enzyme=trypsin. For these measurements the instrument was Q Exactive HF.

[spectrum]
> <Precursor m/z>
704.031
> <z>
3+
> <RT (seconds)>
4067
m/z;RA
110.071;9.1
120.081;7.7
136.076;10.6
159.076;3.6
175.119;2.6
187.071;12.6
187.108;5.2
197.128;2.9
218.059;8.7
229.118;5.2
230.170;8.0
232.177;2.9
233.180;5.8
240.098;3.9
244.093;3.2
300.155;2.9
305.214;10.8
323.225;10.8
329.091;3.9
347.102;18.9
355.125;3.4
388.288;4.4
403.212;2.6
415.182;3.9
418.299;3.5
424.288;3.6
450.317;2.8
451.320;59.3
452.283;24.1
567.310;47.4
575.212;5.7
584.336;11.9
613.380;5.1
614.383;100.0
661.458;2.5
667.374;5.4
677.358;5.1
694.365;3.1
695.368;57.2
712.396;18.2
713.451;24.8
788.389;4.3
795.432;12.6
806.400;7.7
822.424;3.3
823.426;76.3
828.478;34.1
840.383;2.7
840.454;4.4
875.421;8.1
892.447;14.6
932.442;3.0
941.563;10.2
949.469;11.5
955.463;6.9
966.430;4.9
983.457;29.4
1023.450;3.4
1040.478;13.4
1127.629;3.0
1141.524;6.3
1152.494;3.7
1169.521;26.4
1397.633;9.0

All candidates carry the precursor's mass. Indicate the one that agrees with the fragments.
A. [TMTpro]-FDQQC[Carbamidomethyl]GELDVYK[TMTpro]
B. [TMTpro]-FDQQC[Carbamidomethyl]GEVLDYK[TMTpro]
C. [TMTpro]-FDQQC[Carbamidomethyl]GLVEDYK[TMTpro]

A, [TMTpro]-FDQQC[Carbamidomethyl]GELDVYK[TMTpro]. Matched b and y ions by option: 14 for A, 11 for B and 9 for C.

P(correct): 99%
Interpreted peaks:
ion	m/z
imm. F	120.08
imm. Y	136.08
int GE-CO	159.08
int GE	187.07
int C[Carbamidomethyl]G	218.06
int LD	229.12
int DQ	244.09
int GEL	300.16
whole tag	305.21
int C[Carbamidomethyl]GE-H2O	329.09
int C[Carbamidomethyl]GE	347.10
int GELD	415.18
a1	424.29
y1	451.32
b1	452.28
b2	567.31
y2	614.38
a3	667.37
b3-H2O	677.36
b3	695.37
y3	713.45
a4	795.43
b4-NH3	806.40
b4	823.43
y4	828.48
y5	941.56
a5	955.46
b5-NH3	966.43
b5	983.46
b6-NH3	1023.45
b6	1040.48
y7	1127.63
a7	1141.52
b7-NH3	1152.49
b7	1169.52
b9	1397.63